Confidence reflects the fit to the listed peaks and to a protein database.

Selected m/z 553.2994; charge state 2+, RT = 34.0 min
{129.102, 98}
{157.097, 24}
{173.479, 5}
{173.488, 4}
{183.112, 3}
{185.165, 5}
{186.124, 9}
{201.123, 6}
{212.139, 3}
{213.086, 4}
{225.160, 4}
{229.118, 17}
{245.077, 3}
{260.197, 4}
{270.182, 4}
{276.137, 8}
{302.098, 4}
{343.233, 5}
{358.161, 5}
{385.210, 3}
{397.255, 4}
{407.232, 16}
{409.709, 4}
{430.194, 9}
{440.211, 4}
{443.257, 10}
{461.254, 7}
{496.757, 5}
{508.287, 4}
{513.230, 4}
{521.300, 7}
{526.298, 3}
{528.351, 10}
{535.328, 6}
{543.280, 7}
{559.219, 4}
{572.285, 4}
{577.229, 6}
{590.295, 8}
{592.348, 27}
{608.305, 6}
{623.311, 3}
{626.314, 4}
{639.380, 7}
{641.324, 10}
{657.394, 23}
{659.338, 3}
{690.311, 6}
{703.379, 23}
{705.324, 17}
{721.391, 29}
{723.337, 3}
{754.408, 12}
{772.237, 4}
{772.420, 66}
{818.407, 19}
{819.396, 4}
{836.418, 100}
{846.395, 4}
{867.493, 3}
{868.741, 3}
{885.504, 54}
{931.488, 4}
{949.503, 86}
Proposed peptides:
#1 GVLDEGKM(ox)KL, 99%
Theoretical neutral mass: 1104.5849 Da
Mass error: -0.6 ppm
Explained intensity: 80%
Bonds covered: 7 of 9
Protein: Small ribosomal subunit protein uS4 (RPS9, P46781)
Location: 85-94
Organism: Homo sapiens
Order not shown by the fragments: G1-V2, K9-L10
Labelled peaks:
129.102	a2
157.097	b2
186.124	GK internal
201.123	LD-28 internal
229.118	LD internal
245.077	DE internal
260.197	y2
270.182	b3
276.137	KM(ox) internal
302.098	DEG internal
343.233	y3-64
358.161	LDE internal
385.210	b4
407.232	y3
409.709	y7-18^2+
430.194	DEGK internal
461.254	GKM(ox)K internal
521.300	prec-64^2+
528.351	y5-64
535.328	y4
592.348	y5
657.394	y6-64
703.379	y6-18
721.391	y6
772.420	y7-64
818.407	y7-18
819.396	y7-17
836.418	y7
846.395	b8
885.504	y8-64
931.488	y8-18
949.503	y8

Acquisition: In terms of species, the sample is from Homo sapiens. Sample details: run type: fraction series; strain: SK-N-MC expressing HLA-A*02:01; material: cells; health: Ewing sarcoma; treatment: untreated; extract: HLA class I peptides (bb7.2 immunoprecipitation); fraction: 9. Was there a digestion step? No, the peptides were measured without protease treatment. Acquisition instrument: Orbitrap Fusion.